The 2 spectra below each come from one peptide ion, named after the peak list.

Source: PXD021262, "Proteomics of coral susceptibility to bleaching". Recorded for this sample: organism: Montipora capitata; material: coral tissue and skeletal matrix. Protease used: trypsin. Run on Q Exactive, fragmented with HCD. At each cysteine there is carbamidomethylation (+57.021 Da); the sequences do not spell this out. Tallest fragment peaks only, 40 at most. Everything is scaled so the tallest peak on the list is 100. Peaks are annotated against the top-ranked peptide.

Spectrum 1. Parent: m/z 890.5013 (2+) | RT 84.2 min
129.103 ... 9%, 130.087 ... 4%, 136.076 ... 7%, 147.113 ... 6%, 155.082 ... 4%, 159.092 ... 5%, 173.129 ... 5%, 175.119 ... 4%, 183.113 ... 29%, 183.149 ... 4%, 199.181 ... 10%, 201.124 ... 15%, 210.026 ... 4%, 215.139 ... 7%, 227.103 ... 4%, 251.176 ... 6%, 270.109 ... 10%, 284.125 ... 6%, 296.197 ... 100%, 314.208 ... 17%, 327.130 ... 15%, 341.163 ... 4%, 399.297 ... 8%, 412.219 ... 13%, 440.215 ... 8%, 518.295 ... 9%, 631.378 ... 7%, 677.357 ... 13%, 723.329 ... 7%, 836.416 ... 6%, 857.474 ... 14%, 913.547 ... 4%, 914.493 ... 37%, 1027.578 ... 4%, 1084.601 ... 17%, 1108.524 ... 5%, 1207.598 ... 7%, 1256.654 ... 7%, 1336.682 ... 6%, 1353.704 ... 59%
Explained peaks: y1-H2O (129.10), y1-NH3 (130.09), y1 (147.11), internal PG (155.08), a2 (173.13), b2-H2O (183.11), b2 (201.12), internal TL (215.14), internal PE (227.10), internal PGD (270.11), internal GPE (284.13), b3-H2O (296.20), b3 (314.21), internal PGDG (327.13), internal PGDGI (440.22), y5 (518.30), y6 (631.38), y14^2+ (677.36), y8 (857.47), y9 (914.49), y10 (1027.58), y11 (1084.60), y13 (1256.65), y14-NH3 (1336.68), y14 (1353.70)
Leading candidate: VTLIPGDGIGPEISNAVK, probability 99%
Formula: C79H134N20O26 | Calculated monoisotopic mass: 1778.9778 Da | Intensity explained: 81% | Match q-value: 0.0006

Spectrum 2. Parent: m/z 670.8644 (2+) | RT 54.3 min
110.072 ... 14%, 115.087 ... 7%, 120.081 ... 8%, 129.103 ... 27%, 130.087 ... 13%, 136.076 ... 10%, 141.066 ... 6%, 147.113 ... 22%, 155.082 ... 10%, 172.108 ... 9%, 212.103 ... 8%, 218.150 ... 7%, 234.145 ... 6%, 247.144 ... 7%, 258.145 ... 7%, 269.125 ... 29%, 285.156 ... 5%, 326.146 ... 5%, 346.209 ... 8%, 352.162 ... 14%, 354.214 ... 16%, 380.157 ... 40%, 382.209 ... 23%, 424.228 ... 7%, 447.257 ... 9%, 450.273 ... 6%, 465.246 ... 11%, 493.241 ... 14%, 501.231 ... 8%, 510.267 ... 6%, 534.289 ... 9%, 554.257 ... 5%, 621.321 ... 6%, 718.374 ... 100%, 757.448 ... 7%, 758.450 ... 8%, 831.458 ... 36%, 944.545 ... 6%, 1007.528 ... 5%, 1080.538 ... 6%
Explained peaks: y1-H2O (129.10), y1-NH3 (130.09), y1 (147.11), internal GP (155.08), internal GPG (212.10), y2 (218.15), internal PGN (269.13), internal GNI (285.16), internal GPGN (326.15), y4 (346.21), b5-NH3 (380.16), internal PGNI (382.21), y5 (447.26), b6-NH3 (493.24), internal PSSTGA (501.23), b6 (510.27), y6 (534.29), y7 (621.32), y8 (718.37), y9 (831.46), y10 (944.55)
Leading candidate: AGPGNIIPSSTGAAK, probability 99%
Formula: C57H97N17O20 | Calculated monoisotopic mass: 1339.7096 Da | Intensity explained: 71% | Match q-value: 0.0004